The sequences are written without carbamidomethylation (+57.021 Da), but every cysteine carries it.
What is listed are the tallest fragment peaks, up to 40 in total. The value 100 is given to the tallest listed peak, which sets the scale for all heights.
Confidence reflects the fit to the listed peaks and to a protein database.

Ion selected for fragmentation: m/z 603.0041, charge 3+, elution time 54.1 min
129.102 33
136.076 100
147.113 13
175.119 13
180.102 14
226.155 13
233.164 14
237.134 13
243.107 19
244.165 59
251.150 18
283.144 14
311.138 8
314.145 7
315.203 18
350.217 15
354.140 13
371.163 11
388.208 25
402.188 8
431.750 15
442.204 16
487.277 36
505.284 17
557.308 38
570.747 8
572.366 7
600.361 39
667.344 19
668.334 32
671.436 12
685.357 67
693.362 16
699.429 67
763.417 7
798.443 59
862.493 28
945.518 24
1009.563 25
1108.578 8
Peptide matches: {"LHHVLVYFIQNQAPK": 0.99}
Modifications: none
Elemental formula: C86H131N23O20
Monoisotopic mass: 1805.9941 Da
Precursor error: -2.0 ppm
Bonds covered: 12 of 14
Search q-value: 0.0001
From protein: Ubiquitin carboxyl-terminal hydrolase 25 (Usp25, P57080)
Protein positions: 804-818
Measured neutral mass: 1805.990 Da
Ion assignments: 129.10 [y(1)-H2O], 136.08 [imm. Y], 147.11 [y(1)], 226.16 [y(2)-H2O], 237.13 [int(HV)], 243.11 [int(QN)], 244.17 [y(2)], 251.15 [b(2)], 283.14 [int(YF-CO)], 311.14 [int(YF)], 314.15 [int(NQA)], 315.20 [y(3)], 350.22 [b(6)++], 388.21 [b(3)], 431.75 [b(7)++], 442.20 [int(QNQA)], 487.28 [b(4)], 505.28 [b(8)++], 557.31 [y(5)], 572.37 [a(5)], 600.36 [b(5)], 668.33 [y(6)-NH3], 671.44 [a(6)], 685.36 [y(6)], 699.43 [b(6)], 798.44 [y(7)], 862.49 [b(7)], 945.52 [y(8)], 1009.56 [b(8)], 1108.58 [y(9)]

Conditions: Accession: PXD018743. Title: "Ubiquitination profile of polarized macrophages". Species: Mus musculus. Experimental condition: material: macrophages; treatment: interleukin-4; extract: K-ε-GG ubiquitin remnant peptide enrichment. The proteins underwent trypsin digestion. The mass spectrometer used was Q Exactive, with HCD as the fragmentation method.